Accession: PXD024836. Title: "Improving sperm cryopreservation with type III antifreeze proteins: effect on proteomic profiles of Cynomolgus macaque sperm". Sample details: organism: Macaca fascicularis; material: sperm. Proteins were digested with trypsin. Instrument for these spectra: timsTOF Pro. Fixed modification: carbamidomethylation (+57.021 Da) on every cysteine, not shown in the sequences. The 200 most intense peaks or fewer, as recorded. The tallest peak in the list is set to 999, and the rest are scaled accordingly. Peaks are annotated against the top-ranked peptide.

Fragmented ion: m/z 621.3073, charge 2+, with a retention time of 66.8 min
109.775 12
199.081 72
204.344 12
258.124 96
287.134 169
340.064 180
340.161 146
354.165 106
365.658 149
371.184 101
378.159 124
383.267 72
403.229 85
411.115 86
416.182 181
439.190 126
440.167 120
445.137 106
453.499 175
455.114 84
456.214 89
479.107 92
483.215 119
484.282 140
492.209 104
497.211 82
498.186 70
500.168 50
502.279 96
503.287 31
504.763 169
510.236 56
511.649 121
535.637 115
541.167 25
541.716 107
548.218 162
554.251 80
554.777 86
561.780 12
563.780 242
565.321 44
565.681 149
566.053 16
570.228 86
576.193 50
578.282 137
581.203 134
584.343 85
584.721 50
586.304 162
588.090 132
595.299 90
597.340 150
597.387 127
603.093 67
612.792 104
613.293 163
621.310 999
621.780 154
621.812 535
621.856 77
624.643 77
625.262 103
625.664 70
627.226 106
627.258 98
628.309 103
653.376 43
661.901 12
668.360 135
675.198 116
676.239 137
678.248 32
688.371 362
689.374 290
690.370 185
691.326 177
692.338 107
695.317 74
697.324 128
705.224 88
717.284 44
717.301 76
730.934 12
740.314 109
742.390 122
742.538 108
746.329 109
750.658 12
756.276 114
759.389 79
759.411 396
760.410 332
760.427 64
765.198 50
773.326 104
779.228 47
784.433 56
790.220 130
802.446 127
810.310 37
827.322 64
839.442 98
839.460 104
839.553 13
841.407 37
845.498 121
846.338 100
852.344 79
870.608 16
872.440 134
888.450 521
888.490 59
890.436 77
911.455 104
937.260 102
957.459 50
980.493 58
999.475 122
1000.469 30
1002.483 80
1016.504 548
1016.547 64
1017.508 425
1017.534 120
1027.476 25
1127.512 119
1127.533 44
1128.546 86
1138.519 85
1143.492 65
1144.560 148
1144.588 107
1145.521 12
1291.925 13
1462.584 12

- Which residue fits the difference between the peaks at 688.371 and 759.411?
  A residue mass of 71.037, that of alanine (A), matches the observed gap of 71.040.

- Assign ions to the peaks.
  403.23 y(3)
688.37 y(5)
759.41 y(6)
888.45 y(7)
1016.50 y(8)
1144.56 y(9)
483.22 b(4)
554.25 b(5)
287.13 y(2)-NH3
484.28 y(4)-H2O
742.39 y(6)-NH3
999.48 y(8)-NH3
1127.53 y(9)-NH3
563.78 y(9)-H2O++
612.79 p-NH3++
621.31 p++
621.81 p++ isotope
689.37 y(5) isotope
760.41 y(6) isotope
1017.51 y(8) isotope

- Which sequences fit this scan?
  PQQEAWVVER 99%

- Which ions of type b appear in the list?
  b4 and b5.

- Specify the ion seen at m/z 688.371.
  m/z 688.371 is labelled y(5), which refers to the last 5 residues (WVVER), charge 1+.

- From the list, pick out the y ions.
  y3, y5, y6, y7, y8 and y9.

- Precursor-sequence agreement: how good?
  The m/z should be 621.3173 in theory, so the error is -16.1 ppm.